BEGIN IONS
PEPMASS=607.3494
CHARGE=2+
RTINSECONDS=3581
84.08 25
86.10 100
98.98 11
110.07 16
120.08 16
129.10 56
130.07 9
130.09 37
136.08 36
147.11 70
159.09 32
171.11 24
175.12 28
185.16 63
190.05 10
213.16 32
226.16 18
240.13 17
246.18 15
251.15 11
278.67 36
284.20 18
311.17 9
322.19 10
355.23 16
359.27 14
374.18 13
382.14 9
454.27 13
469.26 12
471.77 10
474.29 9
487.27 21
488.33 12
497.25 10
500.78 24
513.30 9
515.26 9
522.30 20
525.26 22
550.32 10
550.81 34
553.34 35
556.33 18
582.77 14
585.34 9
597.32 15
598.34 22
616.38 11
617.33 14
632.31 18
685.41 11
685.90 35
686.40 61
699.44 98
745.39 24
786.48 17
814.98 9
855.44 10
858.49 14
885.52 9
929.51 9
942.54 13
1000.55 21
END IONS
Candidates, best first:
#1 LGTGWPKDLVK: almost certain, 99%
Formula: C57H92N14O15 | Calculated mass: 1212.6867 Da | Mass error: -2.0 ppm | Backbone bonds with an ion: 9 of 10 | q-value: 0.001 | From protein: HECT domain E3 ubiquitin protein ligase 4 (Hectd4, E9Q2E4) | Neutral mass: 1212.684 Da | Cleavage: one end was not made by the enzyme
Peak identities: 84.08 K-NH3 immonium | 86.10 L/I immonium | 129.10 y1-H2O | 130.09 y1-NH3 | 147.11 y1 | 159.09 W immonium | 171.11 b2 | 246.18 y2 | 311.17 b4-H2O | 359.27 y3 | 454.27 internal-PKDL | 469.26 internal-GWPK | 471.77 y8^2+ | 474.29 y4 | 487.27 a5 | 497.25 b5-H2O | 513.30 y9-H2O^2+ | 515.26 b5 | 522.30 y9^2+ | 550.81 y10^2+ | 553.34 internal-PKDLV | 598.34 p-H2O^2+ | 699.44 y6 | 855.44 b8 | 885.52 y7 | 942.54 y8

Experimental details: Sample organism: Mus musculus. Sample details: strain: NRAS-mutated mouse melanoma cells; material: cultured melanoma cells; medium: HAM F-12 with 10% fetal bovine serum; extract: anti-ARAF immunoprecipitation, on-bead tryptic digest. The proteins underwent trypsin digestion. The instrument was Q Exactive HF-X, and the fragmentation method was HCD.